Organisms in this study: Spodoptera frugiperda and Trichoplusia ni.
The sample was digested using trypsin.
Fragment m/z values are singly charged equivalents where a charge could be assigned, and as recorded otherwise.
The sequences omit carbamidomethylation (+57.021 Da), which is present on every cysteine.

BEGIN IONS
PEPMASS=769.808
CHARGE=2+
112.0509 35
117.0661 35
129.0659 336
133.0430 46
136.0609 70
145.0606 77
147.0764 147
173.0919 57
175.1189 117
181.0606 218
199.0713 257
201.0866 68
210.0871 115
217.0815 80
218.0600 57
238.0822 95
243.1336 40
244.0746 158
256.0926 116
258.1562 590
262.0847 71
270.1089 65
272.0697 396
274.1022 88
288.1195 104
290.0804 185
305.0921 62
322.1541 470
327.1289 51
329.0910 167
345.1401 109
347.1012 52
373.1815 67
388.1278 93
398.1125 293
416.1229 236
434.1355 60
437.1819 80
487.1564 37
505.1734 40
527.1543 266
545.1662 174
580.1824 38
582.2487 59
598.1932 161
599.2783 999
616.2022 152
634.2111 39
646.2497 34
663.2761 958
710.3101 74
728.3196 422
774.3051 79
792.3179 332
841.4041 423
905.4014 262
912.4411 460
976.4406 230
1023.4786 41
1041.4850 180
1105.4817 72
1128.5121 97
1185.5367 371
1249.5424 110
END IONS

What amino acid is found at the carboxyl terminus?
The residue is arginine (R).

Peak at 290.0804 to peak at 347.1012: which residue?
Observed 57.0208, residue mass 57.0215, matched to glycine (G).

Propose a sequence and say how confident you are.
ECGSEALEPEDM(ox)R
Probability: 0.99
Next best: n/a

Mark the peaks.
599.28 y5-CH4SO, 663.28 y5, 258.16 y2-CH4SO, 322.15 y2, 912.44 y8-CH4SO, 841.40 y7-CH4SO, 728.32 y6-CH4SO, 272.07 b2-H2O, 1185.54 y11-CH4SO, 792.32 y6, 905.40 y7, 416.12 b4-H2O, 976.44 y8, 290.08 b2, 1041.49 y9-CH4SO, 545.17 b5-H2O, 329.09 b3-H2O, 616.20 b6-H2O, 175.12 y1, 256.09 int. GSE-H2O, 1249.54 y11, 345.14 int. GSEA, 288.12 int. SEA, 1128.51 y10-CH4SO, 274.10 int. GSE, 437.18 y3, 774.31 y6-H2O, 1105.48 y9, 262.08 a2, 373.18 y3-CH4SO, 270.11 int. SEA-H2O, 305.09 int. CGS, 434.14 b4, 347.10 b3, 133.04 immonium C(cam), 634.21 b6, 646.25 y5-NH3

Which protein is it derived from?
5'-3' exoribonuclease 1 (LOC118281725, A0A9R0F1X0, Spodoptera frugiperda), residues 1048 to 1060; it is shared, with other genes numbering 1.

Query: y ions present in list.
y1, y2, y3, y5, y6, y7, y8, y9 and y11.

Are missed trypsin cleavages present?
No missed cleavages.